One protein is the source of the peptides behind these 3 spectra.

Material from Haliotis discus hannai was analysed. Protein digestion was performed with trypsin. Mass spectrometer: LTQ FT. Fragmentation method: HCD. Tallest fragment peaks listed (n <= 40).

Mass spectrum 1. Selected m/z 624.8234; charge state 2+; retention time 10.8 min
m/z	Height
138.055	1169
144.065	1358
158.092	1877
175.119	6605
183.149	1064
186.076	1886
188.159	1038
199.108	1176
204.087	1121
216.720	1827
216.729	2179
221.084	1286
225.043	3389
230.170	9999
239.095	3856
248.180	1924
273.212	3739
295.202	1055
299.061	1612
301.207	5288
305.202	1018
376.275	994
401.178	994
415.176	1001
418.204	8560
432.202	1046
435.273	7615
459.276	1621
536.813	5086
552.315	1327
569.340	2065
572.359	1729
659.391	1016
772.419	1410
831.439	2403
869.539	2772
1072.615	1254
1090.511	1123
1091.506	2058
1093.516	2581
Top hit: [+229.1629]-ATGLSGDGGER, high
Assigned peaks:
ion	m/z
y1-NH3	158.092
y1	175.119
cleaved tag	230.170
a1	273.212
b1	301.207
y4-NH3	401.178
y4	418.204
b3	459.276
b4	572.359
b5	659.391
b7	831.439

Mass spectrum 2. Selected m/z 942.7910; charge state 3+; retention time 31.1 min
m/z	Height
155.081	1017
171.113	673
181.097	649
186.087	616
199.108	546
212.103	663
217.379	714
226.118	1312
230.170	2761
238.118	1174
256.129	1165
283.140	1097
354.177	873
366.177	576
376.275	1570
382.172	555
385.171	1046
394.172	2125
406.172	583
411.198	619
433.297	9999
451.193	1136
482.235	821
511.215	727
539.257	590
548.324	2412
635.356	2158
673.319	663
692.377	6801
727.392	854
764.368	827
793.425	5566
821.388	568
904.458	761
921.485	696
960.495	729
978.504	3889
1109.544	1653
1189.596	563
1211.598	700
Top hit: GPAGAQGPQGPTGLSGPTGEMGQTGSDGK[+229.1629], high
Assigned peaks:
ion	m/z
b2	155.081
int GL	171.113
int PT-H2O	181.097
int QG	186.087
int PT	199.108
b3	226.118
cleaved tag	230.170
int GPT-H2O	238.118
int GPT	256.129
b4	283.140
b5	354.177
y1	376.275
int PTGE	385.171
int QGPQ	411.198
y2	433.297
b6	482.235
b7	539.257
y3	548.324
y4	635.356
y5	692.377
b9	764.368
y6	793.425
b10	821.388
y7-NH3	904.458
y7	921.485
y8-H2O	960.495
y8	978.504
y9	1109.544
b14	1189.596

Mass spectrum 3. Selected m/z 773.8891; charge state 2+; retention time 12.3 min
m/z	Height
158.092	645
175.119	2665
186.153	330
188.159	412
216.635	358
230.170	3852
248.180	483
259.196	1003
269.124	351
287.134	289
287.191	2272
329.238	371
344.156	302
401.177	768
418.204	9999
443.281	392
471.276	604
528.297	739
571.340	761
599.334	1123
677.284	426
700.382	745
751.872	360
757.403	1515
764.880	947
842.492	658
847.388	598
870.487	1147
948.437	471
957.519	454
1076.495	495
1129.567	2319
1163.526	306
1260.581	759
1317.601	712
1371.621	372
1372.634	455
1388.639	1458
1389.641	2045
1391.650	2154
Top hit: [+229.1629]-GPSGATGLSGDGGER, high
Assigned peaks:
ion	m/z
y1-NH3	158.092
y1	175.119
cleaved tag	230.170
a1	259.196
y2-NH3	287.134
b1	287.191
y3-NH3	344.156
y4-NH3	401.177
y4	418.204
a3	443.281
b3	471.276
b4	528.297
a5	571.340
b5	599.334
y7	677.284
b6	700.382
b7	757.403
parent-H2O++	764.880
a8	842.492
y9	847.388
b8	870.487
y10	948.437
b9	957.519
y12	1076.495
b11	1129.567
y13	1163.526
y14	1260.581

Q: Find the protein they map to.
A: Type I collagen (A0A3G1ZIU1).

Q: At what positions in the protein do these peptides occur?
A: GPAGAQGPQGPTGLSGPTGEMGQTGSDGK (739-767), GPSGATGLSGDGGER (832-846), ATGLSGDGGER (836-846).

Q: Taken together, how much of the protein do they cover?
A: Of the 1378 residues in the protein, the peptides cover 44, or 3%.